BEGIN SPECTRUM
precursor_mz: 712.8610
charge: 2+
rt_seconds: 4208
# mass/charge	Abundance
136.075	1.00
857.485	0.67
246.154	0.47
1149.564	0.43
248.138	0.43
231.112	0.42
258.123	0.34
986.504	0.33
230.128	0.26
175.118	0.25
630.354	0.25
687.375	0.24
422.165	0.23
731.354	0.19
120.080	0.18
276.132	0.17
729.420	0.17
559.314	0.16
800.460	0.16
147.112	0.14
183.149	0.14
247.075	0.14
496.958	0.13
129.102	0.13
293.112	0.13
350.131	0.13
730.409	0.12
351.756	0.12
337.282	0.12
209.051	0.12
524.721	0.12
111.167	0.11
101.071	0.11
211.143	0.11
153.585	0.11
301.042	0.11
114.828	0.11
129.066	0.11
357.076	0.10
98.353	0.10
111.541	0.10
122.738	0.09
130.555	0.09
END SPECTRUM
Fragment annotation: y1 = 175.12; y2 = 246.15; y5 = 559.31; y6 = 630.35; y7 = 729.42; y8 = 800.46; y9 = 857.49; y10 = 986.50; y11 = 1149.56; b2 = 276.13; b2-18 = 258.12; b3-17 = 422.17; a1 = 101.07; a2 = 248.14; GA internal = 129.07; YE internal = 293.11; YEG internal = 350.13; imm F = 120.08; imm Y = 136.08
Peptide matches:
- QFYEGAVAALEAR, probability 0.99
Modifications: none
Theoretical neutral mass: 1423.7096 Da
Share of listed intensity explained: 63%
Backbone bonds with an ion: 9 of 12
Protein match: DUF3209 domain-containing protein (NITMOv2_1591, A0A0K2GAP3)
Taxon: Nitrospira moscoviensis
Precursor neutral mass: 1423.707 Da
Order not shown by the fragments: Q1-F2, A9-E11

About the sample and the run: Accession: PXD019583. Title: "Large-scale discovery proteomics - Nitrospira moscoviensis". The sample was obtained from Nitrospira moscoviensis. Proteins were cut into peptides with trypsin. Measurements were performed with Q Exactive as the instrument.